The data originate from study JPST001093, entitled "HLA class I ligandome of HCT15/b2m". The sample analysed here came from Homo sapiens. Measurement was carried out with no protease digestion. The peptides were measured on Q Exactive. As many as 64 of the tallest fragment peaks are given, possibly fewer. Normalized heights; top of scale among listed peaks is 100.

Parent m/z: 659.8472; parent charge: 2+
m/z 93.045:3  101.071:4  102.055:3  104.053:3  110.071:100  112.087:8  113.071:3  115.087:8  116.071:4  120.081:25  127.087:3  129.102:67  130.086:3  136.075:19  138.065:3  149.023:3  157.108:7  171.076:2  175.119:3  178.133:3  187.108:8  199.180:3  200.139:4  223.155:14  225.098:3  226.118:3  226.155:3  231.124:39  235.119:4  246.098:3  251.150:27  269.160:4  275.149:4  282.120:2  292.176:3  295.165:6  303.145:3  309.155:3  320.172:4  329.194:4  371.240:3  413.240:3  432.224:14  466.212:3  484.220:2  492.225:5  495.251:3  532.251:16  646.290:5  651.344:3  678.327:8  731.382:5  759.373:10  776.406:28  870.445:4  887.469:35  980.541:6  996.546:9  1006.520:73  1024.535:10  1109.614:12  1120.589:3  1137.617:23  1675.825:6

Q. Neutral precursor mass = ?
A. 1317.680 Da; that is (m/z − 1.00728) times 2.

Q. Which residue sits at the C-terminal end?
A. Tyrosine (Y).

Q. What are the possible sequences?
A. RYPDNLKHLY (0.99)

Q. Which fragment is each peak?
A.
immonium H: 110.071
immonium R-NH3: 112.087
immonium Y: 136.075
int. HL-CO: 223.155
int. HL: 251.150
a2: 292.176
y2: 295.165
b2-NH3: 303.145
b2: 320.172
y3: 432.224
b4: 532.251
b5: 646.290
p-NH3^2: 651.344
a6: 731.382
b6: 759.373
b7-NH3: 870.445
b7: 887.469
b8-H2O: 1006.520
b8: 1024.535
a9: 1109.614
b9-NH3: 1120.589
b9: 1137.617